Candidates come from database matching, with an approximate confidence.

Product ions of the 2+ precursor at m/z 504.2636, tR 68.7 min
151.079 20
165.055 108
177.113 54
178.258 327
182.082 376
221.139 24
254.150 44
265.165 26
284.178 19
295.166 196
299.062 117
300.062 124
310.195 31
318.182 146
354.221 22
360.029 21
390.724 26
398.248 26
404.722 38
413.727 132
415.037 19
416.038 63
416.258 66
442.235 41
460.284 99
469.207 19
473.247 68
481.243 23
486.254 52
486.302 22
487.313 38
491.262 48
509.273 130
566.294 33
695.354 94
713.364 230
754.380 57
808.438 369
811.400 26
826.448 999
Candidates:
* PVGPGTGFLY [99%]
Chemical formula: C49H70N10O13
Theoretical neutral mass: 1006.5124 Da
Mass error: +0.3 ppm
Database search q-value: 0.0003
Species: Homo sapiens
Neutral mass: 1006.513 Da
Order not fixed by the main ion series: P1-V2, P4-T6
Marked peaks:
mz,ion
182.08,y1
295.17,y2
442.24,y3
754.38,y7
811.40,y8
254.15,b3
509.27,b6
566.29,b7
713.36,b8
826.45,b9
481.24,y4-18
491.26,b6-18
695.35,b8-18
808.44,b9-18
318.18,internal-GFL

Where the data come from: Sampled organism(s): Homo sapiens. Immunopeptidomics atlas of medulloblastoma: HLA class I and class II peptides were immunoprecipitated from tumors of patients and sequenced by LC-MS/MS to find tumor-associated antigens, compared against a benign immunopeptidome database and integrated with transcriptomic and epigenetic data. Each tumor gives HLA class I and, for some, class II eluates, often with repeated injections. Sample details: material: brain tumor tissue; clinical group: medulloblastoma; extract: HLA class I immunoprecipitation (W6/32). No digest: the peptides were measured without adding a protease. Instrument: Orbitrap Fusion Lumos (fragmentation by CID).